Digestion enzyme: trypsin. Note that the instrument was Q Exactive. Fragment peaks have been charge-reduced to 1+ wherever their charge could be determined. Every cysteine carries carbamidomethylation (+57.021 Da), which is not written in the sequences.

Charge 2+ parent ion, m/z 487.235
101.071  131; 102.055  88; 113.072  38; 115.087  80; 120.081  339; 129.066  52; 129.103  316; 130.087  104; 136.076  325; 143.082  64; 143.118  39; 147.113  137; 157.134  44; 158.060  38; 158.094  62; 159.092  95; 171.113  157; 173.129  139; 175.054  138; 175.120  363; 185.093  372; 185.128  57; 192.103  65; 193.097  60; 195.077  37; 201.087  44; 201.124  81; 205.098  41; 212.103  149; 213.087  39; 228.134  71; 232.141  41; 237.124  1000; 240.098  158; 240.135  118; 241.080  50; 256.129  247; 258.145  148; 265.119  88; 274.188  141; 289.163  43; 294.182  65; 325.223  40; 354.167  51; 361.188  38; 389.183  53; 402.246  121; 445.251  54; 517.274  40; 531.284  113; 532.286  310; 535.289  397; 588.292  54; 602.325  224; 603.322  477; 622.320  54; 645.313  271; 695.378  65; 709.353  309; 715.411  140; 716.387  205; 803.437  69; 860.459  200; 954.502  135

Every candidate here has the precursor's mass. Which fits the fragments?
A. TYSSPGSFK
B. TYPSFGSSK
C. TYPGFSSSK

A, i.e. TYSSPGSFK.

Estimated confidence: 0.99
Peak assignments: 120.08 is imm F, 129.10 is y1-H2O, 130.09 is y1-NH3, 136.08 is imm Y, 147.11 is y1, 237.12 is a2, 265.12 is b2, 294.18 is y2, 389.18 is PGSF internal, 517.27 is y5-H2O, 535.29 is y5, 622.32 is y6, 709.35 is y7